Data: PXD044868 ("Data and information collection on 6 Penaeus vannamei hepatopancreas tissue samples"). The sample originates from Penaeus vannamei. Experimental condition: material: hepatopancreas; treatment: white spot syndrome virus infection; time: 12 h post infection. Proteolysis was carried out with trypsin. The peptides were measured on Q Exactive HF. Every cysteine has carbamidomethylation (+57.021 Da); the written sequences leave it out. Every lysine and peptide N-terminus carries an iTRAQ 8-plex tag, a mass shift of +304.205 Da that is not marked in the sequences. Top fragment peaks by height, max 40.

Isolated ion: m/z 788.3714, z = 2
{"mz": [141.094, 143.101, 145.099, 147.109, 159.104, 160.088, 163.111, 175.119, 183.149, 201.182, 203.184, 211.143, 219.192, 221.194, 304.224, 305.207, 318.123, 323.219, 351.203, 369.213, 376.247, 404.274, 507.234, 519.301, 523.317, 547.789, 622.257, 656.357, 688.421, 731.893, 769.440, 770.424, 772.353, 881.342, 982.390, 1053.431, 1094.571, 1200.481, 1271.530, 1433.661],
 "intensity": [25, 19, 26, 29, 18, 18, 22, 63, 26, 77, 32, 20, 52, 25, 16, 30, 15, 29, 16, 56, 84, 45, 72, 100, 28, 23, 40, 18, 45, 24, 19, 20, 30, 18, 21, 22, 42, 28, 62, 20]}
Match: AFATGSDDATCR (99%)
Mods: only the fixed ones
Monoisotopic mass: 1574.7302 Da
Share of listed intensity explained: 28%
Backbone bonds with an ion: 7 of 11
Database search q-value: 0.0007
Specificity: one end was not made by the enzyme
Residues the ladder does not order: G5-D7, A9-C11
Matched peaks: {"175.119": "y1", "507.234": "y4", "622.257": "y5", "881.342": "y8", "982.390": "y9", "1053.431": "y10", "1200.481": "y11", "376.247": "b1", "523.317": "b2", "318.123": "y2-NH3"}